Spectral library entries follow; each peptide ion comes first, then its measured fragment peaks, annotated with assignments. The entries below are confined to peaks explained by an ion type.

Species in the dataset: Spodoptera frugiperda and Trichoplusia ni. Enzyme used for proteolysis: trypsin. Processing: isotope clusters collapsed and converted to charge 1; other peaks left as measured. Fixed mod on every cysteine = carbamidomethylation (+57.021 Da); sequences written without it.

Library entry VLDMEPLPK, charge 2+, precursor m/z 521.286
942.496[8] "y8";
829.413[32] "y7";
714.386[11] "y6";
565.334[4] "y5-H2O";
473.170[6] "internal-DMEP";
454.303[29] "y4";
376.117[8] "internal-DME";
340.189[6] "internal-EPL";
328.187[5] "b3";
244.166[63] "y2";
226.155[11] "y2-H2O";
213.160[23] "b2";
185.165[100] "a2";
147.113[16] "y1";
130.086[9] "y1-NH3";
129.102[14] "y1-H2O"
Assignment confidence: 99%

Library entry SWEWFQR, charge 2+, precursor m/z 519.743
765.367[100] "y5";
747.354[21] "y5-H2O";
636.325[67] "y4";
619.299[5] "y4-NH3";
450.246[27] "y3";
433.220[10] "y3-NH3";
403.161[5] "b3";
316.128[9] "internal-WE";
303.176[13] "y2";
298.118[5] "internal-WE-H2O";
288.133[6] "internal-WE-CO";
286.151[15] "y2-NH3";
276.134[9] "internal-FQ";
274.119[48] "b2";
246.124[94] "a2";
175.119[59] "y1";
159.092[19] "imm(W)";
158.094[9] "y1-NH3";
120.081[55] "imm(F)";
112.087[5] "imm(R-NH3)"
Assignment confidence: 99%